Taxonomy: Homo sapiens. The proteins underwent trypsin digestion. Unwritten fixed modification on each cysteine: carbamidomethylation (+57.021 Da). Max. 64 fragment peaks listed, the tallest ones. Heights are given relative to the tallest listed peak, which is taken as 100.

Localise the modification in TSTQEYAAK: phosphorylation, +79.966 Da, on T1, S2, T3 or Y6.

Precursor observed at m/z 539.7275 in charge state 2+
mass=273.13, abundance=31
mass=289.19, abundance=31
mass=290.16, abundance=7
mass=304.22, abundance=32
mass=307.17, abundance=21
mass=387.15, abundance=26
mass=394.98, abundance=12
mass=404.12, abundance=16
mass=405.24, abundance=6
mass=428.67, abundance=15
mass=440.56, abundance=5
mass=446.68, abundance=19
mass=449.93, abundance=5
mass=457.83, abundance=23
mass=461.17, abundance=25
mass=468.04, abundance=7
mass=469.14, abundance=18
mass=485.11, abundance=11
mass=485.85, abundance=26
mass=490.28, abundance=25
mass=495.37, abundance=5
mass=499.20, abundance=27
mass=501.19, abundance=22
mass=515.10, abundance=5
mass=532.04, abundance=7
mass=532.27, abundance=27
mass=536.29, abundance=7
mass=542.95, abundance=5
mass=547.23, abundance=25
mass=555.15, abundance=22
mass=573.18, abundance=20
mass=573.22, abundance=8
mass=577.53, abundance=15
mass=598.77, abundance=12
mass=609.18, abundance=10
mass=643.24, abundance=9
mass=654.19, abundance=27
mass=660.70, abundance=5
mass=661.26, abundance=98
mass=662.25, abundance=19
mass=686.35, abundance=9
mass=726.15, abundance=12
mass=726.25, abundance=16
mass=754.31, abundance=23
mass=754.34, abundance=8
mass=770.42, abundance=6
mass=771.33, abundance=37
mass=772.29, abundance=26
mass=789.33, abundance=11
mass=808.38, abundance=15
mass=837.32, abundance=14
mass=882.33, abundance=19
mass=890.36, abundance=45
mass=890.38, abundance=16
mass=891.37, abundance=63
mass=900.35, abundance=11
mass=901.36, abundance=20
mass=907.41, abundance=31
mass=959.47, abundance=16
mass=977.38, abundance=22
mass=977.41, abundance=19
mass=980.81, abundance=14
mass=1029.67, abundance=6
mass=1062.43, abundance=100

The modification must be on Y6, not on T3, to fit b5 at 547.23, y5 at 661.26 and y6 at 789.33. Ion evidence (b5 at 547.23, y5 at 661.26 and y7 at 890.36) fits Y6, not S2. Y6 accounts for b5 at 547.23, y5 at 661.26 and y7 at 890.36, which T1 cannot do. Y6 bears the modification, and the peptide is TSTQEY(+79.97)AAK.

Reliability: 99%
Ions assigned: y5 661.26 | y7 890.36 | y3 289.19 | y6-17 772.29 | b5 547.23 | y8 977.41 | y6 789.33 | y5-18 643.24